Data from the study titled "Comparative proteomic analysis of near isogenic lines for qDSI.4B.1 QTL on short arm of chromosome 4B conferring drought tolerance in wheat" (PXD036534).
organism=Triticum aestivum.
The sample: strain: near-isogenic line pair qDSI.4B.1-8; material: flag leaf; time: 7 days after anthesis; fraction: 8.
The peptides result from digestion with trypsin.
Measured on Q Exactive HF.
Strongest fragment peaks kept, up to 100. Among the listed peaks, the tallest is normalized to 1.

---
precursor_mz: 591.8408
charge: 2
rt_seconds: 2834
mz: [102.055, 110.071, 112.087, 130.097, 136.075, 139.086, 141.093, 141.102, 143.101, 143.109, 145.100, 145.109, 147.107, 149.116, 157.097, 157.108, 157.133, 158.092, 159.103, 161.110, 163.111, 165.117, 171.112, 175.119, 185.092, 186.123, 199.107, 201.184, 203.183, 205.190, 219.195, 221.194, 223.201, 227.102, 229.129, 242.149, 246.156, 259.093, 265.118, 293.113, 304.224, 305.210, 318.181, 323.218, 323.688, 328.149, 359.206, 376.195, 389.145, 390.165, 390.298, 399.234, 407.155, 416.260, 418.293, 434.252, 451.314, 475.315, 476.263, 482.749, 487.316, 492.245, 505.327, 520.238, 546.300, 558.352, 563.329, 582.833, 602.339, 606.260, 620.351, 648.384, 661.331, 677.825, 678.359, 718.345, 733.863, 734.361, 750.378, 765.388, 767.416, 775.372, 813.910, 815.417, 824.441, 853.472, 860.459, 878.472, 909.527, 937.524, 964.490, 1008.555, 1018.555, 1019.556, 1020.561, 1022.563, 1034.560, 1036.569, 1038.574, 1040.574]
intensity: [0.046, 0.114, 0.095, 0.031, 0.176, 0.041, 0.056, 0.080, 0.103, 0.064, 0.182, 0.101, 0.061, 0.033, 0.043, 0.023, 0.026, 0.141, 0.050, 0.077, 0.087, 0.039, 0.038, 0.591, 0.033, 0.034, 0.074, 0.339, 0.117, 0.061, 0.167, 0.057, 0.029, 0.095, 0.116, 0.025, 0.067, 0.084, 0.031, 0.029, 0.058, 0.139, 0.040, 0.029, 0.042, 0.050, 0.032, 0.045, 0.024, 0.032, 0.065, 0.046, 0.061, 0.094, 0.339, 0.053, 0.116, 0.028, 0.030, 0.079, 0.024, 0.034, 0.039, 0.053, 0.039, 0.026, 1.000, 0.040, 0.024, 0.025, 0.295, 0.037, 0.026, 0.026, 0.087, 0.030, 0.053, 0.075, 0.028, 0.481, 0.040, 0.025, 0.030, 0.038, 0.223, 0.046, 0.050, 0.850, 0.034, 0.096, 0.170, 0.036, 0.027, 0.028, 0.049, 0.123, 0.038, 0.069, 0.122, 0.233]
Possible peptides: {"[iTRAQ8plex]-ISDFGIAR": 0.80, "[iTRAQ8plex]-LSDFGLAR": 0.05, "[iTRAQ8plex]-LSDFGIAR": 0.05, "[iTRAQ8plex]-ISDFGLAR": 0.05}
Observed mass: 1181.667 Da
Matched peaks (first sequence):
  175.12 y1
  246.16 y2
  416.26 y4
  563.33 y5
  678.36 y6
  765.39 y7
  418.29 b1
  505.33 b2
  620.35 b3
  767.42 b4
  824.44 b5
  937.52 b6
  1008.56 b7
  157.11 y1-H2O
  158.09 y1-NH3
  229.13 y2-NH3
  399.23 y4-NH3
  546.30 y5-NH3
  661.33 y6-NH3
  487.32 b2-H2O
  602.34 b3-H2O
  390.30 a1
  909.53 a6
  582.83 precursor-H2O²⁺
  242.15 internal GIA
  318.18 internal FGI
  407.16 internal SDFG
  112.09 immonium R-NH3
  305.21 intact tag